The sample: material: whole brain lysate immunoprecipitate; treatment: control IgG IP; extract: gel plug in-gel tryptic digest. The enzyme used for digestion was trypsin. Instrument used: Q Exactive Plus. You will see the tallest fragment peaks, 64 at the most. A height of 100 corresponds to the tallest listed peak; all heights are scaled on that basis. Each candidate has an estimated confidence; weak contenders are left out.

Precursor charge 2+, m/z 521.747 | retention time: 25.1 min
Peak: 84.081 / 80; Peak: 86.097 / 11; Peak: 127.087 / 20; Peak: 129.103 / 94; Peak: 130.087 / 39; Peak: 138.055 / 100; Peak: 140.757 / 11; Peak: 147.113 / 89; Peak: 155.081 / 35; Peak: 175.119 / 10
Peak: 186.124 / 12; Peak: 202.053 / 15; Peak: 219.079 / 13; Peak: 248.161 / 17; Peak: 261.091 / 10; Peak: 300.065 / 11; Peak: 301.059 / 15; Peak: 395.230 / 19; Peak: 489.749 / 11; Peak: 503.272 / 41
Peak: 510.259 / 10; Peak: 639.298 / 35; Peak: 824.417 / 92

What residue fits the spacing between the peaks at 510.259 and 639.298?
They sit 129.039 apart, and that matches glutamate (E) (residue mass 129.043).

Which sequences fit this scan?
AM[Oxidation]GKEDFTK (99%)

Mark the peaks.
129.103 y1-H2O, 824.417 y7, 147.113 y1, 84.081 imm. K-NH3, 130.087 y1-NH3, 639.298 y5, 155.081 b2-CH4SO, 395.230 y3, 248.161 y2, 219.079 b2, 489.749 parent-CH4SO++, 510.259 y4

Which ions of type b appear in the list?
b2.

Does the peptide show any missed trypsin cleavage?
missed=1; after K4.

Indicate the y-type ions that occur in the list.
y1, y2, y3, y4, y5 and y7.